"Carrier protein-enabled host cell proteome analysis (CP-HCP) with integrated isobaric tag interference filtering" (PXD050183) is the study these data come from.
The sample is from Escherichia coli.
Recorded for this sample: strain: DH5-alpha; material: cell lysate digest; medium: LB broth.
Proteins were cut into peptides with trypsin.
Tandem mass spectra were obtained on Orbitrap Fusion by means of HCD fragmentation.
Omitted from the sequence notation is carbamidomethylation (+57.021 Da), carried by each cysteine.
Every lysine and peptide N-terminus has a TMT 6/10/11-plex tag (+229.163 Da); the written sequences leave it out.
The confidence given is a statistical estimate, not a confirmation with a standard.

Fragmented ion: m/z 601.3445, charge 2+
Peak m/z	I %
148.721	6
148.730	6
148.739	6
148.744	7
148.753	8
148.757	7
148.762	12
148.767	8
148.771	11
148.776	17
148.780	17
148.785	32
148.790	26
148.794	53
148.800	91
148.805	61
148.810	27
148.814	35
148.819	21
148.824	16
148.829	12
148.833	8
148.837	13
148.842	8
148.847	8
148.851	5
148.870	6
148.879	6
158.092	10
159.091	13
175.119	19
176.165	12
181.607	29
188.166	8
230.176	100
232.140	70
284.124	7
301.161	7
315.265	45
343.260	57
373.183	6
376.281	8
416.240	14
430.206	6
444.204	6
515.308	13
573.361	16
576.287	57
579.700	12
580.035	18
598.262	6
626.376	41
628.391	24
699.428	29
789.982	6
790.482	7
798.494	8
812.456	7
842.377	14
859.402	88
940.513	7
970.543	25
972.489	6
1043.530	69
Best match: GEVLAVGN(deam)GR - almost certain
Molecular formula: C48[13C]4H89N14[15N]O17 | Monoisotopic mass: 1200.6665 Da | Mass error: +6.6 ppm | Share of listed intensity explained: 15% | Bond coverage: 7 of 9 | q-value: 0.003 | Source protein: Co-chaperonin GroES (groES, P0A6G1) | Residues the ladder does not order: G1-E2, G7-N8
Fragment ions:
158.092,y1-NH3
175.119,y1
232.140,y2
416.240,b2
515.308,b3
628.391,b4
699.428,b5
798.494,b6
970.543,b8